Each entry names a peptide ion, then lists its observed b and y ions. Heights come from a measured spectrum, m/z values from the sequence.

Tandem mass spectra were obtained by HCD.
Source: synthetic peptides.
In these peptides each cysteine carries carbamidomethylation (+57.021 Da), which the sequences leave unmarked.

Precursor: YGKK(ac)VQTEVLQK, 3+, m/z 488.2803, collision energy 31
147.11; I=67 "y1"
275.17; I=24 "y2"
349.19; I=10 "b3"
359.21; I=6 "y6++"
388.26; I=51 "y3"
487.32; I=60 "y4"
488.76; I=38 "b8++"
519.29; I=24 "b4"
538.29; I=10 "b9++"
616.37; I=39 "y5"
618.36; I=27 "b5"
650.39; I=100 "y11++"
717.41; I=88 "y6"
746.42; I=6 "b6"
845.47; I=29 "y7"
944.54; I=11 "y8"
976.51; I=6 "b8"

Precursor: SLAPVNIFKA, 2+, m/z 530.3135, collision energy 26
201.12; I=86 "b2"
218.15; I=6 "y2"
272.16; I=31 "b3"
365.22; I=4 "y3"
394.74; I=58 "y7++"
430.26; I=49 "y8++"
478.30; I=1 "y4"
592.35; I=8 "y5"
691.41; I=7 "y6"
695.41; I=2 "b7"
788.47; I=100 "y7"
842.48; I=3 "b8"
859.50; I=72 "y8"

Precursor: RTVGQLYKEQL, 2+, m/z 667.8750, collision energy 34
132.10; I=6 "y1"
258.16; I=4 "b2"
260.16; I=16 "y2"
271.66; I=2 "b5++"
328.20; I=3 "b6++"
357.22; I=7 "b3"
389.20; I=5 "y3"
414.25; I=5 "b4"
473.78; I=2 "b8++"
517.30; I=19 "y4"
538.30; I=67 "b9++"
542.30; I=35 "b5"
602.33; I=42 "b10++"
655.39; I=66 "b6"
680.36; I=7 "y5"
793.45; I=2 "y6"
818.45; I=100 "b7"
946.55; I=59 "b8"
1075.59; I=31 "b9"

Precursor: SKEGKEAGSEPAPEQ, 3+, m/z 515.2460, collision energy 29
147.08; I=100 "y1"
216.13; I=15 "b2"
276.12; I=6 "y2"
345.18; I=6 "b3"
373.17; I=50 "y3"
502.24; I=18 "b10++"
530.29; I=4 "b5"
550.76; I=40 "b11++"
586.28; I=91 "b12++"
634.81; I=10 "b13++"
699.33; I=18 "b14++"
730.37; I=4 "b7"
874.43; I=4 "b9"
885.39; I=5 "y9"
1003.47; I=32 "b10"
1171.56; I=25 "b12"

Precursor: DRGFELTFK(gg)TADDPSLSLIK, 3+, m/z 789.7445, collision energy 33
147.11; I=17 "y1"
260.20; I=14 "y2"
272.14; I=4 "b2"
373.28; I=7 "y3"
379.24; I=2 "y7++"
410.20; I=4 "b7++"
460.31; I=20 "y4"
476.23; I=7 "b4"
573.40; I=7 "y5"
604.81; I=9 "b9++"
605.27; I=43 "b5"
655.33; I=4 "b10++"
660.43; I=5 "y6"
690.85; I=2 "b11++"
701.38; I=7 "y12++"
718.35; I=47 "b6"
748.36; I=3 "b12++"
757.48; I=100 "y7"
774.92; I=2 "y13++"
805.88; I=2 "b13++"
819.40; I=50 "b7"
872.51; I=22 "y8"
897.92; I=3 "b15++"
966.47; I=66 "b8"
987.54; I=35 "y9"
1058.57; I=45 "y10"
1159.62; I=53 "y11"
1208.61; I=7 "b9"
1309.65; I=2 "b10"
1401.76; I=4 "y12"

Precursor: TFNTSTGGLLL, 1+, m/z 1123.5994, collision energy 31
249.12; I=67 "b2"
363.17; I=81 "b3"
464.21; I=100 "b4"
551.25; I=35 "b5"
766.34; I=50 "b8"
879.42; I=61 "b9"

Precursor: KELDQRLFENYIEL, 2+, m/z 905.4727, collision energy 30
132.10; I=2 "y1"
258.14; I=3 "b2"
261.14; I=5 "y2"
371.23; I=4 "b3"
374.23; I=4 "y3"
486.26; I=17 "b4"
515.79; I=1 "b8++"
537.29; I=1 "y4"
580.31; I=6 "b9++"
614.31; I=2 "b5"
637.33; I=36 "b10++"
718.86; I=100 "b11++"
770.42; I=5 "b6"
775.40; I=54 "b12++"
839.93; I=42 "b13++"
883.50; I=5 "b7"
1030.57; I=6 "b8"
1159.61; I=8 "b9"
1196.63; I=2 "y9"
1273.65; I=9 "b10"
1324.69; I=6 "y10"
1436.72; I=5 "b11"
1439.72; I=1 "y11"

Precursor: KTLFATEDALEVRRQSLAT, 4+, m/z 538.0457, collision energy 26
120.07; I=14 "y1"
230.15; I=1 "b2"
331.70; I=4 "b6++"
343.23; I=4 "b3"
465.78; I=7 "y8++"
490.30; I=18 "b4"
530.30; I=19 "y9++"
561.34; I=31 "b5"
586.84; I=29 "y10++"
622.36; I=32 "y11++"
653.69; I=4 "b17+++"
662.39; I=11 "b6"
677.37; I=10 "b18+++"
679.87; I=100 "y12++"
744.39; I=54 "y13++"
791.43; I=3 "b7"
794.92; I=20 "y14++"
830.44; I=2 "y15++"
906.46; I=4 "b8"
977.49; I=2 "b9"

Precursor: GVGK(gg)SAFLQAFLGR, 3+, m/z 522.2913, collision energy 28
157.10; I=13 "b2"
175.12; I=3 "y1"
232.14; I=19 "y2"
246.65; I=4 "y4++"
282.17; I=2 "y5++"
345.22; I=22 "y3"
346.20; I=4 "y6++"
381.20; I=3 "b7++"
402.74; I=4 "y7++"
437.74; I=6 "b8++"
456.26; I=6 "b4"
492.29; I=57 "y4"
501.77; I=5 "b9++"
537.29; I=3 "b10++"
543.29; I=3 "b5"
563.33; I=100 "y5"
614.33; I=7 "b6"
676.38; I=6 "y11++"
691.39; I=64 "y6"
695.88; I=3 "b13++"
704.89; I=30 "y12++"
761.39; I=44 "b7"
804.47; I=14 "y7"
874.48; I=22 "b8"
951.54; I=6 "y8"
1002.54; I=4 "b9"
1022.58; I=5 "y9"
1073.57; I=3 "b10"
1109.61; I=12 "y10"

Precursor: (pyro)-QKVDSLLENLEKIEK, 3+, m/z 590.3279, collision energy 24
147.11; I=27 "y1"
240.13; I=58 "b2"
259.17; I=12 "y4++"
276.16; I=7 "y2"
339.20; I=29 "b3"
380.23; I=9 "y6++"
389.24; I=5 "y3"
437.26; I=37 "y7++"
454.23; I=19 "b4"
501.78; I=12 "y8++"
541.26; I=9 "b5"
558.32; I=27 "y9++"
562.30; I=36 "b10++"
614.86; I=14 "y10++"
646.38; I=25 "y5"
654.35; I=39 "b6"
658.38; I=32 "y11++"
715.89; I=75 "y12++"
747.41; I=9 "b13++"
759.46; I=10 "y6"
765.42; I=100 "y13++"
767.43; I=22 "b7"
811.94; I=15 "b14++"
873.50; I=24 "y7"
896.47; I=11 "b8"
1002.55; I=12 "y8"
1010.52; I=14 "b9"